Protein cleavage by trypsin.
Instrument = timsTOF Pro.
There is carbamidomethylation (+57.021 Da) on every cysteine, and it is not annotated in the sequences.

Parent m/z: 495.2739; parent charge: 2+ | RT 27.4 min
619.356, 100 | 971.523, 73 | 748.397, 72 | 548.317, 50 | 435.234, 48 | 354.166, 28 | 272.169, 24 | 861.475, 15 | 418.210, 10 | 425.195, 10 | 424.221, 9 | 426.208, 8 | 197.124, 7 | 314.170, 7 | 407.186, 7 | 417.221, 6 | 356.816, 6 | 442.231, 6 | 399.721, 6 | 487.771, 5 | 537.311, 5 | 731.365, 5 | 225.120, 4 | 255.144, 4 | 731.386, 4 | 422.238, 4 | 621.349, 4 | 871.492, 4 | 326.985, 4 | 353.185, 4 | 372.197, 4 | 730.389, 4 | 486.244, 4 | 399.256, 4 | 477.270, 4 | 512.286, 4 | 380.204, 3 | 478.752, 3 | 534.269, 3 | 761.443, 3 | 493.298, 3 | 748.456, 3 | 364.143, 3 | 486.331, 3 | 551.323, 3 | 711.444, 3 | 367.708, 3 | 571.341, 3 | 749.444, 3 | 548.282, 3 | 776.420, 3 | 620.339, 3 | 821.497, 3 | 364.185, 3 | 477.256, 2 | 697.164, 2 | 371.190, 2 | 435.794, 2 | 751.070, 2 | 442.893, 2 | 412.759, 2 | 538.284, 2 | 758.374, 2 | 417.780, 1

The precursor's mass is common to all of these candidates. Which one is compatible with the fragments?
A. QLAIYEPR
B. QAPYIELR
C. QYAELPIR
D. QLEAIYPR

Option D.

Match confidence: 0.99
Assignments:
272.169: y2 +PR
435.234: y3 +Y
548.317: y4 +I
619.356: y5 +A
748.397: y6 +E
861.475: y7 +L
371.190: b3 +QLE
442.231: b4 +A
255.144: y2-NH3
417.221: y3-H2O
418.210: y3-NH3
730.389: y6-H2O
731.365: y6-NH3
422.238: y7-H2O^2
225.120: b2-NH3
353.185: b3-H2O
354.166: b3-NH3
424.221: b4-H2O
425.195: b4-NH3
537.311: b5-H2O
538.284: b5-NH3
314.170: LEA internal